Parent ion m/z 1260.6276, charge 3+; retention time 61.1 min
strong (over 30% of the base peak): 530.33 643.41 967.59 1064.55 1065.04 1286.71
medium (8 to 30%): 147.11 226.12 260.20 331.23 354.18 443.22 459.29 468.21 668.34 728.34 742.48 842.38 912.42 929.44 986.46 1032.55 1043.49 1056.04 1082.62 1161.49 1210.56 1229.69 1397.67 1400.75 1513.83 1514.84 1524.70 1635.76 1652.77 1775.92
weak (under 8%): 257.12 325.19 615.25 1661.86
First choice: LAGSNPQGGFGGPQQQQPQQNM(+15.99)LNGFDPQVLAQALK
Match confidence: 99%
PTMs: oxidation on M22
Theoretical neutral mass: 3778.8486 Da
Mass error: +3.3 ppm
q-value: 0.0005
Precursor neutral mass: 3778.861 Da
Order not fixed by the main ion series: L1-N5, P6-Q7, G8-F10, P13-Q16, P18-M22, P28-Q29
Fragment matches:
147.11 y1
226.12 int. PQ
257.12 int. QQ
260.20 y2
325.19 int. PQV
331.23 y3
354.18 int. PQQ
443.22 b5
459.29 y4
530.33 y5
615.25 int. PQQNM(+15.99)
643.41 y6
668.34 b7
728.34 int. PQQNM(+15.99)L
742.48 y7
912.42 b10-NH3
929.44 b10
967.59 y9
986.46 b11
1032.55 y19-CH4SO++
1043.49 b12
1056.04 y19-NH3++
1064.55 y19++
1065.04 y19++ isotope
1082.62 y10
1229.69 y11
1286.71 y12
1400.75 y13
1513.83 y14
1514.84 y14 isotope
1524.70 b16
1635.76 b17-NH3
1652.77 b17

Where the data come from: Digestion protease: trypsin. For these measurements the instrument was Orbitrap Exploris 480 and fragmentation was done by HCD.